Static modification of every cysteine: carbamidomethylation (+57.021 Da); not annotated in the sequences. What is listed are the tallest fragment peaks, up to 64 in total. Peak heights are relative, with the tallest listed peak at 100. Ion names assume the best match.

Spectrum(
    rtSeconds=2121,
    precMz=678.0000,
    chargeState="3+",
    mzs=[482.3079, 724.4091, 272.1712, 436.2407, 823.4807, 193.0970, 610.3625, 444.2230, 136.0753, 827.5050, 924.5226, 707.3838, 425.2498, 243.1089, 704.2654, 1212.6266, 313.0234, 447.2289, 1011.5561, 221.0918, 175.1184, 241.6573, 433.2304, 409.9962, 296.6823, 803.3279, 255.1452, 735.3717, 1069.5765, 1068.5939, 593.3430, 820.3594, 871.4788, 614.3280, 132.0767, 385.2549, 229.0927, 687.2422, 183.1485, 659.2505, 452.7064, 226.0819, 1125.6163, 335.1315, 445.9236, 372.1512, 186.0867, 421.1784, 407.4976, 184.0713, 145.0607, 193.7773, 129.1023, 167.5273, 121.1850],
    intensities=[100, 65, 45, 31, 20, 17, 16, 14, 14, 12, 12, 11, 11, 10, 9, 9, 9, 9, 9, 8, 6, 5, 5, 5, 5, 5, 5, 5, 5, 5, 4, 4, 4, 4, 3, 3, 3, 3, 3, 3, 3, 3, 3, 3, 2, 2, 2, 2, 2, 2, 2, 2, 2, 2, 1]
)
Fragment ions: 136.08 (Imm-Y) | 145.06 (internal SG) | 175.12 (y1) | 186.09 (internal GQ) | 193.10 (a2) | 221.09 (b2) | 229.09 (internal NN) | 241.66 (y4++) | 243.11 (internal NQ) | 255.15 (y2-NH3) | 272.17 (y2) | 335.13 (b3) | 385.25 (y3) | 482.31 (y4) | 593.34 (y5-NH3) | 610.36 (y5) | 704.27 (b7-NH3) | 707.38 (y6-NH3) | 724.41 (y6) | 803.33 (b8-NH3) | 820.36 (b8) | 823.48 (y7) | 924.52 (y8) | 1011.56 (y9) | 1212.63 (y12)
ID: GYNNSGQVGSGSTVNQPIPR (99%)
Mods: none; Elemental formula: C84H134N28O31; Matched intensity: 71%; Protein match: RCC1 and BTB domain-containing protein 2 (RCBTB2, O95199); Taxon: Homo sapiens

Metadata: The biological material was derived from Homo sapiens. Method used for fragmentation: HCD.